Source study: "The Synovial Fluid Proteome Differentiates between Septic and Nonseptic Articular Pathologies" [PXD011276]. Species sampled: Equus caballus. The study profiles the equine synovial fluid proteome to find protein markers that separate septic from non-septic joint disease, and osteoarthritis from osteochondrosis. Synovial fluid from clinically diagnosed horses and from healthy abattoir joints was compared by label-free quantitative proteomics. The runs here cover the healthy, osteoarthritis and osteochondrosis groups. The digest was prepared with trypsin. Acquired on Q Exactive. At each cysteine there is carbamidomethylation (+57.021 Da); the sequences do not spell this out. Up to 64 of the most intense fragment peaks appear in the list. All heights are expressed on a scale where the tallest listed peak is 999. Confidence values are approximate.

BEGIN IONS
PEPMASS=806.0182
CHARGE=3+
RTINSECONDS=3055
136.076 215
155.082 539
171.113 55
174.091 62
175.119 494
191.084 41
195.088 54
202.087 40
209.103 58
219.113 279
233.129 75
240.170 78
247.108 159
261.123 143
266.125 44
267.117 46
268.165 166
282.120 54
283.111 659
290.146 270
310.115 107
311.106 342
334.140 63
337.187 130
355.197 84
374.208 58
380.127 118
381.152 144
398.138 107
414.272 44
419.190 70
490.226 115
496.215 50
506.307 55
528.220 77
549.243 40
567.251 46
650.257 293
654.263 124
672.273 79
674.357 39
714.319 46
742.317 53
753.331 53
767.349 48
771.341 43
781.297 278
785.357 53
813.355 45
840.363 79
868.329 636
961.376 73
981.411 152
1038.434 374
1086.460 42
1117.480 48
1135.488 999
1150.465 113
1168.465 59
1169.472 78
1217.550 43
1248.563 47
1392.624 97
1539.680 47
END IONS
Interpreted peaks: {"y_1": 175.12, "y_2": 290.15, "y_3": 419.19, "y_4": 490.23, "y_5": 650.26, "y_6": 781.30, "y_7": 868.33, "y_8": 981.41, "y_9": 1038.43, "y_10": 1135.49, "y_11": 1248.56, "y_13": 1392.62, "y_14": 1539.68, "b_2": 311.11, "b_3": 398.14, "b_11": 1168.47, "y_10-H2O": 1117.48, "b_2-CH4SO": 247.11, "b_3-CH4SO": 334.14, "b_3-H2O": 380.13, "b_7-CH4SO": 742.32, "b_8-CH4SO": 813.36, "b_11-H2O": 1150.47, "b_12-CH4SO": 1217.55, "a_2": 283.11, "internal PG": 155.08, "internal GL": 171.11, "internal GH": 195.09, "internal HA": 209.10, "internal AF": 219.11, "internal GHA": 266.13, "internal LPG": 268.17, "internal N(deam)GH": 310.12, "internal GSLP": 355.20, "internal N(deam)GHA": 381.15, "imm Y": 136.08, "b_11 iso1": 1169.47}
Sequence: M(ox)YSVN(deam)GHAFGSLPGLSMCAEDR
Estimated confidence: strong
Mods: oxidation on M1 and deamidation on N5; Formula: C101H154N28O35S3; Calculated monoisotopic mass: 2415.0294 Da; Precursor mass error: +1.4 ppm; Share of listed intensity explained: 81%; Protein match: Ceruloplasmin (CP, F6PQ46); Species: Equus caballus; Order not shown by the fragments: M1-Y2, V4-A8, G10-S11